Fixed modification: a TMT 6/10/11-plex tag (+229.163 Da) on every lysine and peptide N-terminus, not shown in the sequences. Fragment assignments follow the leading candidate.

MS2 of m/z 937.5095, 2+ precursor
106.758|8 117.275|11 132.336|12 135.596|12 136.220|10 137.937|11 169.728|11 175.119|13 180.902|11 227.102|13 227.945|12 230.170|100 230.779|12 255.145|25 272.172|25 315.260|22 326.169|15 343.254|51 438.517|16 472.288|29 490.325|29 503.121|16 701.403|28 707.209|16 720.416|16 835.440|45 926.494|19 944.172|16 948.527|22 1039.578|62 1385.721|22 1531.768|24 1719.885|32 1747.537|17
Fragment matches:
175.119 y1
272.172 y2
472.288 y4
926.494 y8
1039.578 y9
1531.768 y13
343.254 b1
490.325 b2
720.416 b4
835.440 b5
948.527 b6
255.145 y2-NH3
315.260 a1
227.102 internal PE
326.169 internal DLP
230.170 whole tag
ID: IFTEDLPEVESLPR
Reliability: confident
Could also be: none in contention
PTMs: only the fixed ones
Intensity explained: 65%
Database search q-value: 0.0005
From protein: VPS39 subunit of HOPS complex (VPS39, A0A8C0P521)
Neutral mass: 1873.004 Da

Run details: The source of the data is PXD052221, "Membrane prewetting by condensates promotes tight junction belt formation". The sample originates from Canis lupus familiaris. Sample details: strain: MDCK-II. For digestion, trypsin was used. Tandem mass spectra were obtained on Orbitrap Fusion Lumos.